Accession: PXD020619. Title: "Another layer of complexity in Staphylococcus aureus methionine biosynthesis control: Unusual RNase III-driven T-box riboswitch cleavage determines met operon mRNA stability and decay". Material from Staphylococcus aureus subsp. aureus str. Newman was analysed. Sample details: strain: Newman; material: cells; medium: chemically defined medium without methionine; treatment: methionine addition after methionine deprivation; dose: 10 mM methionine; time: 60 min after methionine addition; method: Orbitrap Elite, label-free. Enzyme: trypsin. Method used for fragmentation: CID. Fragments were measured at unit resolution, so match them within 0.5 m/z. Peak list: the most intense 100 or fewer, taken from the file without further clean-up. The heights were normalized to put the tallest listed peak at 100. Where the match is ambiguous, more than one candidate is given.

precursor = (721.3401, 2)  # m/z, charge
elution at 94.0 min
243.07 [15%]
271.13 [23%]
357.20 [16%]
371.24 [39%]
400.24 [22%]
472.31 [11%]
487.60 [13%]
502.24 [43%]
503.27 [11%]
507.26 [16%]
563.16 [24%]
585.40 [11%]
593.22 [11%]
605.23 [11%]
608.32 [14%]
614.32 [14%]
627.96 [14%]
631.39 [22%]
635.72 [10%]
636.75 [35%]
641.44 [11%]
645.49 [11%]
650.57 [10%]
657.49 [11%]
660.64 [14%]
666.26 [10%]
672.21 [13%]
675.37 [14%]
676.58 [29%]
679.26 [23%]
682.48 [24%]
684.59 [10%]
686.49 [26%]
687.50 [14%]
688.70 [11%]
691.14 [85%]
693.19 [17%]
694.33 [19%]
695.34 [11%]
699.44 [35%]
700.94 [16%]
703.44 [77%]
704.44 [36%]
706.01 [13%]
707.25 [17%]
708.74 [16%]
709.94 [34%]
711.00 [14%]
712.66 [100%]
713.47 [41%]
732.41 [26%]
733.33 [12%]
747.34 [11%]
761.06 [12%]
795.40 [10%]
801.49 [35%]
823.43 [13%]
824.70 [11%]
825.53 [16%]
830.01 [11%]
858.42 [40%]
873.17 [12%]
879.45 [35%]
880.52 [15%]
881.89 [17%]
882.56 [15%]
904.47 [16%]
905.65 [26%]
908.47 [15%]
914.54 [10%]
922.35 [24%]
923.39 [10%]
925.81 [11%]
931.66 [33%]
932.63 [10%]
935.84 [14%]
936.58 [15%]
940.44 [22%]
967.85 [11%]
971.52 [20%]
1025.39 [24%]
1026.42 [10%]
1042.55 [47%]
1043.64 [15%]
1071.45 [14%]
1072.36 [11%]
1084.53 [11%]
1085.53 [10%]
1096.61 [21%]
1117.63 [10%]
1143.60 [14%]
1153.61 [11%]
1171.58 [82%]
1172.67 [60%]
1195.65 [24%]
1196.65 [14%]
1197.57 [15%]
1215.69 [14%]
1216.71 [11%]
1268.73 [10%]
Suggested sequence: (cam)-NVEYFTEMPVR [strong, 85%]
Molecular formula: C64H96N16O20S
Calculated mass: 1440.6708 Da
Precursor mass error: -3.5 ppm
Intensity explained: 31%
Cleavages seen: 7 of 10
Species: Staphylococcus aureus
Order not fixed by the main ion series: N1-V2, P9-R11
Peaks accounted for:
371.24  y3
502.24  y4
631.39  y5
732.41  y6
879.45  y7
1042.55  y8
1171.58  y9
271.13  b2
400.24  b3
563.16  b4
940.44  b7
1071.45  b8
614.32  y5-NH3
243.07  a2
712.66  prec-H2O^2
503.27  y4 iso1
733.33  y6 iso1
880.52  y7 iso1
1043.64  y8 iso1
1072.36  b8 iso1
1172.67  y9 iso1